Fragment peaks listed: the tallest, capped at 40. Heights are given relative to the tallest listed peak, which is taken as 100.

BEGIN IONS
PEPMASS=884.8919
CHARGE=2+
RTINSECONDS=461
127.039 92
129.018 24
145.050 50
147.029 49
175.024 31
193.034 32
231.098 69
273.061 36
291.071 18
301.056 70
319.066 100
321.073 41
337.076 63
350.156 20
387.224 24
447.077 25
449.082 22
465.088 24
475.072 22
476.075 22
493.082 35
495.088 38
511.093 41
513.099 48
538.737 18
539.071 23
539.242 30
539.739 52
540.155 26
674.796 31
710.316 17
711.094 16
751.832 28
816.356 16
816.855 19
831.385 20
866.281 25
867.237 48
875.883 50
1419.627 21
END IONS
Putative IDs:
1. ASQKTDAEATDTEATET (prob. 0.60)
2. another sequence or form (prob. 0.40)
Observed mass: 1767.769 Da
Peak identities:
m/z 350.156: y3
m/z 831.385: b8
m/z 674.796: b13++
m/z 1419.627: b14
m/z 710.316: b14++
m/z 231.098: y2-H2O
m/z 751.832: b15-H2O++
m/z 816.356: b16-H2O++
m/z 816.855: b16-NH3++
m/z 875.883: p-H2O++

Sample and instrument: Sample: Homo sapiens. The analysis was done without digesting the sample with a protease. The data were collected using HCD fragmentation.